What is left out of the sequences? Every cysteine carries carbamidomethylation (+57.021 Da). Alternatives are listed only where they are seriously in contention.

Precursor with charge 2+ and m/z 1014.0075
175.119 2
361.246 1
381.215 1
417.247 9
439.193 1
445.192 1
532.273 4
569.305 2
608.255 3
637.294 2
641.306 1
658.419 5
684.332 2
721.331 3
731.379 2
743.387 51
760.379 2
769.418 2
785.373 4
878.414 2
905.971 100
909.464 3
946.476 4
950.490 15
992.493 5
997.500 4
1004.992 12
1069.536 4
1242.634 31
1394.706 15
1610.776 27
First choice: TDLPDSRPQASVVEDIER (prob. 90%)
Molecular formula: C84H139N25O33
Calculated monoisotopic mass: 2025.9967 Da
Matched intensity: 72%
Bond coverage: 7 of 17
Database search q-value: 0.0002
Protein match: Signal recognition particle receptor subunit beta (BN1205_081830, B9QEY3)
Protein positions: 264-281
Observed mass: 2026.000 Da
Order not shown by the fragments: T1-D2, L3-D5, S6-R7, P8-V12, V13-E14, I16-E17
Peak identities:
175.119 2 y1
361.246 1 ?
381.215 1 ?
417.247 9 y3
439.193 1 ?
445.192 1 ?
532.273 4 y4
569.305 2 ?
608.255 3 ?
637.294 2 ?
641.306 1 ?
658.419 5 ?
684.332 2 ?
721.331 3 ?
731.379 2 ?
743.387 51 y13²⁺
760.379 2 y6
769.418 2 ?
785.373 4 b7
878.414 2 ?
905.971 100 y16²⁺
909.464 3 ?
946.476 4 ?
950.490 15 ?
992.493 5 ?
997.500 4 ?
1004.992 12 ?
1069.536 4 ?
1242.634 31 y11
1394.706 15 ?
1610.776 27 b15

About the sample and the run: The study covers Homo sapiens and Toxoplasma gondii RH. Sample conditions: strain: RH AP2XII-1 mAID / AP2XI-2 mAID; material: infected human foreskin fibroblast cells; genotype: AP2XII-1 and AP2XI-2 conditional double knockdown (auxin-inducible degron); treatment: indole-3-acetic acid (AP2 depletion); time: 48 h; medium: DMEM with 10% fetal bovine serum. Protein digestion was performed with trypsin. Spectra from Q Exactive HF.